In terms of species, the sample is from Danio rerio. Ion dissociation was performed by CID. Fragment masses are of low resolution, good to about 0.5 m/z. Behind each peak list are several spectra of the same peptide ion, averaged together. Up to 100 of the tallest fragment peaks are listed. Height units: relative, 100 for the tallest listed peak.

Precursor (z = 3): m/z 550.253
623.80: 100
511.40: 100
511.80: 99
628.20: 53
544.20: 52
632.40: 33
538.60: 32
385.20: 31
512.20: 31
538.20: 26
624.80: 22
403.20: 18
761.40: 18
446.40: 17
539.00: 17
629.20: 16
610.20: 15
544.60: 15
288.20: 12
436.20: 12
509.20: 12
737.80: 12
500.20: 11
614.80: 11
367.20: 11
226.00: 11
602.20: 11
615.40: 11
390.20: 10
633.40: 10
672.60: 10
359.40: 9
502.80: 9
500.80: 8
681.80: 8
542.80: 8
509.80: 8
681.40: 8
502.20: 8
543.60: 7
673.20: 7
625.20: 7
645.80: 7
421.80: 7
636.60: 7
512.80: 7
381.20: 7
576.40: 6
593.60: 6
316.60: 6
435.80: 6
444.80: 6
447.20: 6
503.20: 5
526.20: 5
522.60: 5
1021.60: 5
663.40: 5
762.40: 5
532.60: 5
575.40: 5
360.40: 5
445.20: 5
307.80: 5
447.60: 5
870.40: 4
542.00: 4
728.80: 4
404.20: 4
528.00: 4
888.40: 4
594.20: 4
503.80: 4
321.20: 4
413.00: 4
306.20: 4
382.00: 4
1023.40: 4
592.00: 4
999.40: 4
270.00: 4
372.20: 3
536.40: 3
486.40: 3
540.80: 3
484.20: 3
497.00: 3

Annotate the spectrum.
y3 (359.40), y4 (446.40), y6 (632.40), y7 (761.40), y7++ (381.20), y9 (1021.60), y9++ (511.40), y11++ (623.80), b4 (403.20), b5 (500.20), b6 (628.20), b8 (888.40), b9++ (509.20), b10++ (538.20), b11++ (602.20), b12++ (645.80), b14++ (737.80), y11-H2O++ (614.80), b4-H2O (385.20), b6-H2O (610.20), b8-H2O (870.40), b9-H2O (999.40), y2 or b3 (288.20), parent-H2O+++ (544.20), b4 M+1 (404.20), y4 M+1 (447.20), b6 M+1 (629.20), y6 M+1 (633.40), y7 M+1 (762.40)

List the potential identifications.
EASDPQPYEGESALR
Conf.: 99%

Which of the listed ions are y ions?
y3, y4, y6, y7, y9 and y11.